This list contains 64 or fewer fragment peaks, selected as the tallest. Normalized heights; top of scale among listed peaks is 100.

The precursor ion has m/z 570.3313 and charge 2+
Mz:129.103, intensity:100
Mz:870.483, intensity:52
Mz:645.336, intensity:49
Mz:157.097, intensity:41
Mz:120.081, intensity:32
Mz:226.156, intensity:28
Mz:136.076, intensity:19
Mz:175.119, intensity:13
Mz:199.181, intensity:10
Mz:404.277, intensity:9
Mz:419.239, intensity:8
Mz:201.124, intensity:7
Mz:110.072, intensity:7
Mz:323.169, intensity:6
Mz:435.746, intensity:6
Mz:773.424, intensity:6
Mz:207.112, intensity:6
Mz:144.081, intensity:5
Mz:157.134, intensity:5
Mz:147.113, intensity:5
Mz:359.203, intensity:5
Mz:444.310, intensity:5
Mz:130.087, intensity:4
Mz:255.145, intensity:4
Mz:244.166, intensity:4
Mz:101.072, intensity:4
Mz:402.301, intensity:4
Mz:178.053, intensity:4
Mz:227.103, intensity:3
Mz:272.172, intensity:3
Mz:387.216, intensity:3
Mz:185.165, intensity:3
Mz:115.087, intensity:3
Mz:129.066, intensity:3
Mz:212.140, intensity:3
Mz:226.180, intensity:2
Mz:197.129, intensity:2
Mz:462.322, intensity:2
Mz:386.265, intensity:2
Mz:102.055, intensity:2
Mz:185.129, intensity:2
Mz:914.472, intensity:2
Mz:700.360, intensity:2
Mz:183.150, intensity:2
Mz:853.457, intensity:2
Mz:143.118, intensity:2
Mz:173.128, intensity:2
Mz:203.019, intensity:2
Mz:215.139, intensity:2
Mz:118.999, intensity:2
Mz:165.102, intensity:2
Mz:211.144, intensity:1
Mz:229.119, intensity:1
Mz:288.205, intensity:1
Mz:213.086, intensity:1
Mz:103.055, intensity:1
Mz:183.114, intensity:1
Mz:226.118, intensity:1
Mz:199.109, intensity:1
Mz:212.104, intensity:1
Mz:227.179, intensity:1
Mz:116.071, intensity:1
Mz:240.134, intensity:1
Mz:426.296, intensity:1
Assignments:
m/z 175.119: y1
m/z 272.172: y2
m/z 419.239: y3
m/z 645.336: y5
m/z 323.169: y5^2
m/z 773.424: y6
m/z 387.216: y6^2
m/z 870.483: y7
m/z 435.746: y7^2
m/z 157.097: b1
m/z 255.145: y2-17
m/z 853.457: y7-17
m/z 129.103: a1
m/z 183.150: internal-IP-28
m/z 199.109: internal-PE-28
m/z 211.144: internal-IP
m/z 226.156: internal-PK
m/z 227.103: internal-PE
m/z 102.055: immonium E
m/z 120.081: immonium F
Peptide call: (+43.01)-IIPKPEFPR
Probability correct: 0.99
Modified residues: carbamylation on the N-terminus | Chemical formula: C54H86N14O13 | Calculated mass: 1138.6499 Da | Error: -1.6 ppm | Species: Homo sapiens

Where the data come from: The sample comes from Homo sapiens. Digestion was done with trypsin. Fragmentation = HCD.